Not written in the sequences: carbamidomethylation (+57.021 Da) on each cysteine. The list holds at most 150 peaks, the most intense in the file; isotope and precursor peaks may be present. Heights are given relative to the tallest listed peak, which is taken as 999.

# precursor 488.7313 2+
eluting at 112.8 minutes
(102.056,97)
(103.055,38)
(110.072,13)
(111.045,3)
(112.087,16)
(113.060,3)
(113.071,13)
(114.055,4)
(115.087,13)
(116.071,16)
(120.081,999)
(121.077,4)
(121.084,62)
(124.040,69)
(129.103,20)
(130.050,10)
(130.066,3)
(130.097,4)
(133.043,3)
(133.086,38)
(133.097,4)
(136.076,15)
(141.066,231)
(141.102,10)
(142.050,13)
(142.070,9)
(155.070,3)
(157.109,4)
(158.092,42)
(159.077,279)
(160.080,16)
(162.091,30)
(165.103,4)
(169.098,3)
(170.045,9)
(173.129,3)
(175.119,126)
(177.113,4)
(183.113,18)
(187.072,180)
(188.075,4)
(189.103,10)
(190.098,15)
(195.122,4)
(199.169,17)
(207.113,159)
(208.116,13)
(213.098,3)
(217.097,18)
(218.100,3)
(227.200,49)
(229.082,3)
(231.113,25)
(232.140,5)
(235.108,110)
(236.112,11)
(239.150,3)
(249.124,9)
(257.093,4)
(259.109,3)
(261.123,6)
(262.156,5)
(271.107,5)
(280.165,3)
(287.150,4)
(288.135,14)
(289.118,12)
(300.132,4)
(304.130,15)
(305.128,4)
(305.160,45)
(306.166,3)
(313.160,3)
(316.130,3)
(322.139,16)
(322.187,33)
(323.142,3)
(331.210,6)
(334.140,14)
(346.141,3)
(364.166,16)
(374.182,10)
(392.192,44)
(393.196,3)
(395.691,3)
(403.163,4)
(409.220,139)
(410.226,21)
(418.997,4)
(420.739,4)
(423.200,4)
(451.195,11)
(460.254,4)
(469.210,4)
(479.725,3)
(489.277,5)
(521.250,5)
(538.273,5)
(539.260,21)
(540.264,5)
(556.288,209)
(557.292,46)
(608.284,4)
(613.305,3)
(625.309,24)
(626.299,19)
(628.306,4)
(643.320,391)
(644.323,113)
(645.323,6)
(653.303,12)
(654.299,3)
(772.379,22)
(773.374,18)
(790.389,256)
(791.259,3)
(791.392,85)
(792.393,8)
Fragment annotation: y(1) +R = 175.119 | y(2) +F = 322.187 | y(3) +S = 409.220 | y(4) +F = 556.288 | y(5) +S = 643.320 | y(6) +F = 790.389 | b(2) +GE = 187.072 | b(3) +F = 334.140 | y(1)-H2O = 157.109 | y(1)-NH3 = 158.092 | y(2)-NH3 = 305.160 | y(3)-NH3 = 392.192 | y(4)-H2O = 538.273 | y(4)-NH3 = 539.260 | y(5)-H2O = 625.309 | y(5)-NH3 = 626.299 | y(5)-H2O++ = 313.160 | y(6)-H2O = 772.379 | b(3)-H2O = 316.130 | b(4)-H2O = 403.163 | a(2) = 159.077 | precursor-H2O++ = 479.725 | FS-CO internal = 207.113 | FS-H2O internal = 217.097 | FS internal = 235.108 | SFS-H2O internal = 304.130 | SFS internal = 322.139 | FSFS internal = 469.210 | immonium E = 102.056 | immonium R-NH3 = 112.087 | immonium F = 120.081 | immonium F iso1 = 121.084 | a(2) iso1 = 160.080 | b(2) iso1 = 188.075 | FS-CO internal iso1 = 208.116 | FS-H2O internal iso1 = 218.100 | FS internal iso1 = 236.112 | y(2)-NH3 iso1 = 306.166 | SFS internal iso1 = 323.142 | y(3)-NH3 iso1 = 393.196 | y(3) iso1 = 410.226 | y(4)-NH3 iso1 = 540.264 | y(4) iso1 = 557.292 | y(5) iso1 = 644.323 | y(5) iso2 = 645.323 | y(6) iso1 = 791.392 | y(6) iso2 = 792.393
Proposed peptides: {"GEFSFSFR": "99%"}
Modifications: none; Elemental formula: C46H61N11O13; Calculated mass: 975.4450 Da; Share of listed intensity explained: 80%; Bond coverage: 6 of 7; Neutral mass: 975.448 Da; Residues whose order the peaks leave open: G1-E2

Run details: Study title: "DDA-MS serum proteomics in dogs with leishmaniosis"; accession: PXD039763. The biological material was derived from Canis lupus familiaris. Experimental condition: material: serum; extract: SCX elution 100 mM NH4HCO3. The peptides result from digestion with trypsin. For these measurements the instrument was Q Exactive.